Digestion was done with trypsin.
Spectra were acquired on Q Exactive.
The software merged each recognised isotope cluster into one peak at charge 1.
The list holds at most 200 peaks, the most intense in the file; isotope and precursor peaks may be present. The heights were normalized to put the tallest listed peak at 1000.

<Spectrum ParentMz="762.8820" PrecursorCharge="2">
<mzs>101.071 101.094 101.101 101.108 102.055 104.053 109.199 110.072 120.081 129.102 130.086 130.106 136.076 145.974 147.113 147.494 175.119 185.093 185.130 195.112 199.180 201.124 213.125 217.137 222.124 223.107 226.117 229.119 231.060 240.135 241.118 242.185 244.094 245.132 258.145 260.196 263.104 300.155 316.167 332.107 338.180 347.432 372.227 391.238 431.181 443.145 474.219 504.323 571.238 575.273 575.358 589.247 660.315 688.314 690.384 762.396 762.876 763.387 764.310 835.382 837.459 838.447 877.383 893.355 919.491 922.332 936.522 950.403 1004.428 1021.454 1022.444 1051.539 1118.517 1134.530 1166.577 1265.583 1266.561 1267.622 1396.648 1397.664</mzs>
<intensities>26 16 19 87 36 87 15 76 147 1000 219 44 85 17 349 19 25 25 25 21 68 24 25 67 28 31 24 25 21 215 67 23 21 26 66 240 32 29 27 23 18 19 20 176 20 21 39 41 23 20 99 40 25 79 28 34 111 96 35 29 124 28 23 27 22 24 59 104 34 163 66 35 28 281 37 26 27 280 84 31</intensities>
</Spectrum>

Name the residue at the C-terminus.
K, lysine.

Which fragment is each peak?
y1 +K (147.113), y2 +L (260.196), y3 +M (391.238), y4 +L (504.323), y5 +A (575.358), y6 +D (690.384), y7 +F (837.459), y8 +V (936.522), y9 +D (1051.539), y10 +D (1166.577), y11 +T (1267.622), b2 +KE (258.145), b4 +TD (474.219), b5 +D (589.247), b6 +V (688.314), b7 +F (835.382), b8 +D (950.403), b9 +A (1021.454), b10 +L (1134.530), b11 +M (1265.583), y1-H2O (129.102), y1-NH3 (130.086), y2-H2O (242.185), y8-NH3 (919.491), y10-NH3++ (575.273), b2-H2O (240.135), b2-NH3 (241.118), b5-H2O (571.238), b9-NH3 (1004.428), a1 (101.108), AL internal (185.130), LM-CO internal (217.137), DD internal (231.060), LM internal (245.132), FD internal (263.104), DAL internal (300.155), ALM internal (316.167), TDD internal (332.107), E immonium (102.055), M immonium (104.053), F immonium (120.081), y1-H2O iso1 (130.106)

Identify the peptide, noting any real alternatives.
KETDDVFDALMLK
Conf.: 0.99

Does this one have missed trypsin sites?
No cut occurred after K1, so the count is 1.